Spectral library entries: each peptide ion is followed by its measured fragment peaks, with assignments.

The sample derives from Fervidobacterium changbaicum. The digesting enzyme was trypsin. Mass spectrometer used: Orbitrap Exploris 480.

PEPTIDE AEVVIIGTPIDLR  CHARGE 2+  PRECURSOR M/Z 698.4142
m/z: 120.0805; intensity: 28
m/z: 129.1017; intensity: 20
m/z: 136.0756; intensity: 37
m/z: 157.1330; intensity: 12
m/z: 173.0908; intensity: 10; annotation: a2
m/z: 175.1190; intensity: 17; annotation: y1
m/z: 183.1484; intensity: 18
m/z: 187.1437; intensity: 16
m/z: 199.1799; intensity: 16
m/z: 201.0864; intensity: 21; annotation: b2
m/z: 201.1226; intensity: 9
m/z: 226.5452; intensity: 100
m/z: 230.0767; intensity: 15
m/z: 252.1323; intensity: 16
m/z: 288.2027; intensity: 19; annotation: y2
m/z: 298.1690; intensity: 8
m/z: 300.1532; intensity: 18; annotation: b3
m/z: 311.1684; intensity: 9
m/z: 343.1646; intensity: 9
m/z: 371.2285; intensity: 8; annotation: a4
m/z: 399.2278; intensity: 19; annotation: b4
m/z: 551.3295; intensity: 9
m/z: 680.3690; intensity: 13
m/z: 771.4372; intensity: 37; annotation: y7
m/z: 843.4344; intensity: 19
m/z: 881.3771; intensity: 10
m/z: 884.5168; intensity: 26; annotation: y8
m/z: 914.4694; intensity: 48
m/z: 916.4620; intensity: 11
m/z: 952.4125; intensity: 33
m/z: 997.6042; intensity: 12; annotation: y9
m/z: 998.5856; intensity: 12
m/z: 1027.5499; intensity: 16
m/z: 1028.5609; intensity: 16
m/z: 1045.7191; intensity: 11
m/z: 1053.5996; intensity: 9
m/z: 1065.4819; intensity: 16
ID confidence: almost certain

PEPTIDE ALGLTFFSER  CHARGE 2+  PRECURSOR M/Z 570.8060
m/z: 120.0808; intensity: 24; annotation: F immonium
m/z: 128.1069; intensity: 5
m/z: 129.1022; intensity: 20
m/z: 136.0759; intensity: 7
m/z: 143.1176; intensity: 12; annotation: LG-CO internal
m/z: 147.1130; intensity: 6
m/z: 157.1334; intensity: 100; annotation: a2
m/z: 171.1129; intensity: 8; annotation: LG internal
m/z: 173.1285; intensity: 13
m/z: 175.1189; intensity: 25; annotation: y1
m/z: 177.1028; intensity: 4
m/z: 183.1493; intensity: 9
m/z: 185.1284; intensity: 44; annotation: b2
m/z: 197.1288; intensity: 3; annotation: LT-H2O internal
m/z: 201.1224; intensity: 10
m/z: 205.0980; intensity: 3
m/z: 213.0881; intensity: 5
m/z: 215.1395; intensity: 4; annotation: LT internal
m/z: 221.1290; intensity: 4; annotation: TF-CO internal
m/z: 226.5441; intensity: 36
m/z: 226.5747; intensity: 6
m/z: 240.1341; intensity: 7
m/z: 242.1501; intensity: 45; annotation: b3
m/z: 249.1236; intensity: 4; annotation: TF internal
m/z: 254.1500; intensity: 4; annotation: GLT-H2O internal
m/z: 258.1447; intensity: 8
m/z: 272.1606; intensity: 4; annotation: GLT internal
m/z: 273.1600; intensity: 2
m/z: 275.1722; intensity: 3
m/z: 284.1970; intensity: 5; annotation: LGL internal
m/z: 319.1729; intensity: 5
m/z: 324.1194; intensity: 8
m/z: 325.1867; intensity: 5
m/z: 327.2402; intensity: 10
m/z: 329.2183; intensity: 3
m/z: 357.2132; intensity: 4
m/z: 374.1691; intensity: 3; annotation: y3-NH3
m/z: 388.2538; intensity: 6
m/z: 391.1933; intensity: 8; annotation: y3
m/z: 401.2170; intensity: 3
m/z: 466.2451; intensity: 2
m/z: 469.7386; intensity: 2; annotation: y8-H2O++
m/z: 501.3403; intensity: 3
m/z: 523.2623; intensity: 9
m/z: 534.3391; intensity: 6
m/z: 538.2605; intensity: 24; annotation: y4
m/z: 610.2924; intensity: 10
m/z: 614.4200; intensity: 4
m/z: 633.4061; intensity: 5
m/z: 685.3313; intensity: 35; annotation: y5
m/z: 685.4631; intensity: 6
m/z: 704.4374; intensity: 15
m/z: 705.4496; intensity: 7
m/z: 723.3804; intensity: 5
m/z: 742.3575; intensity: 3
m/z: 769.3566; intensity: 3; annotation: y6-NH3
m/z: 784.5284; intensity: 9
m/z: 786.3771; intensity: 75; annotation: y6
m/z: 817.5321; intensity: 8
m/z: 899.4577; intensity: 9; annotation: y7
m/z: 938.4756; intensity: 8; annotation: y8-H2O
m/z: 940.6213; intensity: 7
m/z: 956.4821; intensity: 98; annotation: y8
m/z: 1041.6625; intensity: 2
ID confidence: almost certain

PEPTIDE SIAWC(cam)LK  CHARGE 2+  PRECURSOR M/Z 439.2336
m/z: 120.0808; intensity: 10
m/z: 128.1070; intensity: 5
m/z: 129.1020; intensity: 4; annotation: y1-H2O
m/z: 130.0863; intensity: 1; annotation: y1-NH3
m/z: 133.0430; intensity: 7; annotation: C(cam) immonium
m/z: 136.0758; intensity: 2
m/z: 147.1128; intensity: 4; annotation: y1
m/z: 159.0912; intensity: 2; annotation: W immonium
m/z: 173.1284; intensity: 100; annotation: a2
m/z: 175.1187; intensity: 2
m/z: 187.0867; intensity: 2
m/z: 201.1232; intensity: 13; annotation: b2
m/z: 213.1599; intensity: 1
m/z: 226.5526; intensity: 7
m/z: 230.1283; intensity: 2; annotation: AW-CO internal
m/z: 246.1275; intensity: 4; annotation: C(cam)L-CO internal
m/z: 249.1240; intensity: 3
m/z: 258.1236; intensity: 8; annotation: AW internal
m/z: 260.1967; intensity: 5; annotation: y2
m/z: 272.1611; intensity: 1; annotation: b3
m/z: 274.1216; intensity: 2; annotation: C(cam)L internal
m/z: 275.1499; intensity: 1
m/z: 277.1182; intensity: 1
m/z: 288.2022; intensity: 2
m/z: 289.0970; intensity: 1
m/z: 301.0964; intensity: 1
m/z: 327.1455; intensity: 4
m/z: 347.1176; intensity: 3; annotation: WC(cam) internal
m/z: 369.1939; intensity: 1
m/z: 390.1614; intensity: 1
m/z: 403.1997; intensity: 1; annotation: y3-NH3
m/z: 418.1539; intensity: 14; annotation: AWC(cam) internal
m/z: 420.2270; intensity: 15; annotation: y3
m/z: 531.2377; intensity: 1; annotation: IAWC(cam) internal
m/z: 593.3403; intensity: 2
m/z: 601.3657; intensity: 5
m/z: 606.3054; intensity: 8; annotation: y4
m/z: 677.3438; intensity: 33; annotation: y5
m/z: 730.4091; intensity: 2
ID confidence: almost certain

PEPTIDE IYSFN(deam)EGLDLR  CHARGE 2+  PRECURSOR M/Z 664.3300
m/z: 120.0804; intensity: 59; annotation: F immonium
m/z: 121.7720; intensity: 3
m/z: 126.4901; intensity: 3
m/z: 129.1020; intensity: 25
m/z: 136.0752; intensity: 100; annotation: Y immonium
m/z: 142.5117; intensity: 3
m/z: 143.1179; intensity: 5; annotation: GL-CO internal
m/z: 147.1116; intensity: 4
m/z: 171.1125; intensity: 4; annotation: GL internal
m/z: 173.0916; intensity: 83
m/z: 173.1108; intensity: 4
m/z: 175.1183; intensity: 14; annotation: y1
m/z: 183.1487; intensity: 5
m/z: 190.7274; intensity: 3
m/z: 199.1792; intensity: 16
m/z: 201.1223; intensity: 4
m/z: 207.1129; intensity: 13
m/z: 209.0916; intensity: 9
m/z: 226.5464; intensity: 38
m/z: 227.1008; intensity: 7
m/z: 227.1744; intensity: 8
m/z: 229.1545; intensity: 15
m/z: 235.1109; intensity: 5
m/z: 245.0765; intensity: 4; annotation: N(deam)E internal
m/z: 249.1243; intensity: 5
m/z: 249.1592; intensity: 65; annotation: a2
m/z: 251.1017; intensity: 4; annotation: YS internal
m/z: 263.1038; intensity: 7; annotation: FN(deam) internal
m/z: 272.0673; intensity: 3
m/z: 277.1522; intensity: 21; annotation: b2
m/z: 288.2024; intensity: 56; annotation: y2
m/z: 340.1855; intensity: 3
m/z: 346.1769; intensity: 7; annotation: b3-H2O
m/z: 350.1361; intensity: 3; annotation: SFN(deam) internal
m/z: 364.1833; intensity: 5; annotation: b3
m/z: 374.9824; intensity: 3
m/z: 403.2296; intensity: 3; annotation: y3
m/z: 469.2254; intensity: 8
m/z: 573.3319; intensity: 16; annotation: y5
m/z: 582.3093; intensity: 4
m/z: 600.0698; intensity: 4
m/z: 638.3907; intensity: 4
m/z: 658.2646; intensity: 4
m/z: 684.3622; intensity: 5; annotation: y6-H2O
m/z: 702.3772; intensity: 28; annotation: y6
m/z: 751.3391; intensity: 4
m/z: 767.4288; intensity: 7
m/z: 771.3486; intensity: 6
m/z: 808.3934; intensity: 3
m/z: 816.3947; intensity: 3
m/z: 817.4081; intensity: 25; annotation: y7
m/z: 880.5118; intensity: 7
m/z: 890.4543; intensity: 7
m/z: 898.4103; intensity: 4
m/z: 964.4691; intensity: 20; annotation: y8
m/z: 1027.6039; intensity: 4
m/z: 1033.4951; intensity: 4; annotation: y9-H2O
m/z: 1051.5010; intensity: 99; annotation: y9
m/z: 1061.4779; intensity: 6
m/z: 1069.4792; intensity: 6
m/z: 1097.4995; intensity: 4
m/z: 1196.5479; intensity: 4; annotation: y10-H2O
m/z: 1214.5518; intensity: 22; annotation: y10
ID confidence: almost certain

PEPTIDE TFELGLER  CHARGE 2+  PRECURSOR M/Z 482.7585
m/z: 120.0808; intensity: 23; annotation: F immonium
m/z: 129.1020; intensity: 14
m/z: 130.0865; intensity: 1
m/z: 131.0818; intensity: 4
m/z: 132.1019; intensity: 3
m/z: 136.0756; intensity: 15
m/z: 143.1178; intensity: 46
m/z: 147.1128; intensity: 4
m/z: 158.0945; intensity: 1; annotation: y1-NH3
m/z: 159.0914; intensity: 1
m/z: 171.1130; intensity: 9
m/z: 175.1187; intensity: 11; annotation: y1
m/z: 176.1069; intensity: 3
m/z: 177.1022; intensity: 3
m/z: 189.1239; intensity: 9
m/z: 193.0973; intensity: 2
m/z: 199.1813; intensity: 5
m/z: 215.1390; intensity: 2
m/z: 221.0927; intensity: 8
m/z: 221.1286; intensity: 57; annotation: a2
m/z: 222.0944; intensity: 13
m/z: 226.5526; intensity: 19
m/z: 226.5789; intensity: 1
m/z: 233.1654; intensity: 2
m/z: 240.1346; intensity: 4
m/z: 243.1343; intensity: 2
m/z: 249.1235; intensity: 14; annotation: b2
m/z: 258.1451; intensity: 3
m/z: 261.1592; intensity: 2
m/z: 267.1160; intensity: 100
m/z: 269.1246; intensity: 1
m/z: 276.1581; intensity: 3
m/z: 277.1188; intensity: 4
m/z: 295.1105; intensity: 19
m/z: 304.1627; intensity: 2; annotation: y2
m/z: 306.1440; intensity: 9
m/z: 332.1949; intensity: 2
m/z: 352.1318; intensity: 11
m/z: 352.1868; intensity: 12
m/z: 362.1718; intensity: 4
m/z: 375.2227; intensity: 5
m/z: 376.2318; intensity: 1
m/z: 378.1666; intensity: 3; annotation: b3
m/z: 391.2347; intensity: 2
m/z: 416.7472; intensity: 1
m/z: 419.2290; intensity: 5
m/z: 464.1278; intensity: 2
m/z: 474.2668; intensity: 16; annotation: y4
m/z: 476.2841; intensity: 2
m/z: 488.3062; intensity: 2
m/z: 518.3077; intensity: 7
m/z: 545.3143; intensity: 3
m/z: 587.3512; intensity: 19; annotation: y5
m/z: 635.3732; intensity: 4
m/z: 665.3770; intensity: 3
m/z: 698.3852; intensity: 6; annotation: y6-H2O
m/z: 699.3790; intensity: 2
m/z: 704.3886; intensity: 5
m/z: 706.4107; intensity: 3
m/z: 716.3938; intensity: 34; annotation: y6
m/z: 716.5538; intensity: 2
m/z: 793.4462; intensity: 12
m/z: 832.4832; intensity: 3
m/z: 863.4612; intensity: 4; annotation: y7
ID confidence: almost certain

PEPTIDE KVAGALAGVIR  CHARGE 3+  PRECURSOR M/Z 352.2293
m/z: 120.0806; intensity: 85
m/z: 129.1018; intensity: 69
m/z: 130.0859; intensity: 7
m/z: 132.1017; intensity: 7
m/z: 136.0754; intensity: 25
m/z: 147.1127; intensity: 15
m/z: 155.1183; intensity: 9
m/z: 157.0965; intensity: 6
m/z: 157.1329; intensity: 5
m/z: 158.0927; intensity: 7; annotation: y1-NH3
m/z: 159.0920; intensity: 5
m/z: 173.1282; intensity: 18
m/z: 175.0867; intensity: 14
m/z: 175.1186; intensity: 71; annotation: y1
m/z: 183.1128; intensity: 8
m/z: 199.1800; intensity: 5
m/z: 200.1025; intensity: 5; annotation: AGA internal
m/z: 200.1390; intensity: 6
m/z: 200.1767; intensity: 6; annotation: a2
m/z: 201.1236; intensity: 13
m/z: 218.1502; intensity: 7
m/z: 226.5410; intensity: 33
m/z: 226.5727; intensity: 12
m/z: 228.1335; intensity: 13; annotation: VAG internal
m/z: 229.1172; intensity: 8
m/z: 233.1650; intensity: 8
m/z: 235.1073; intensity: 84
m/z: 235.1354; intensity: 5
m/z: 254.1521; intensity: 7
m/z: 262.1482; intensity: 5
m/z: 263.1036; intensity: 8
m/z: 271.1774; intensity: 18; annotation: y2-NH3
m/z: 275.1719; intensity: 6
m/z: 283.1767; intensity: 6
m/z: 288.2029; intensity: 28; annotation: y2
m/z: 313.1844; intensity: 9; annotation: AGAL internal
m/z: 322.1744; intensity: 7
m/z: 329.1815; intensity: 13
m/z: 336.6704; intensity: 7
m/z: 347.1956; intensity: 6
m/z: 356.2304; intensity: 8; annotation: b4
m/z: 362.7101; intensity: 7
m/z: 387.1987; intensity: 15
m/z: 387.2712; intensity: 15; annotation: y3
m/z: 392.2112; intensity: 7
m/z: 398.2459; intensity: 7
m/z: 399.2700; intensity: 21; annotation: a5
m/z: 400.7214; intensity: 53
m/z: 427.2652; intensity: 70; annotation: b5
m/z: 444.2924; intensity: 100; annotation: y4
m/z: 449.7268; intensity: 9
m/z: 458.2354; intensity: 47
m/z: 501.3434; intensity: 8
m/z: 506.2720; intensity: 10
m/z: 512.3551; intensity: 13; annotation: a6
m/z: 514.7775; intensity: 64
m/z: 515.2709; intensity: 23
m/z: 515.3315; intensity: 37; annotation: y5
m/z: 540.3514; intensity: 29; annotation: b6
m/z: 588.3040; intensity: 8
m/z: 589.3216; intensity: 8
m/z: 626.3301; intensity: 5
m/z: 741.3488; intensity: 5
m/z: 854.4331; intensity: 7
ID confidence: almost certain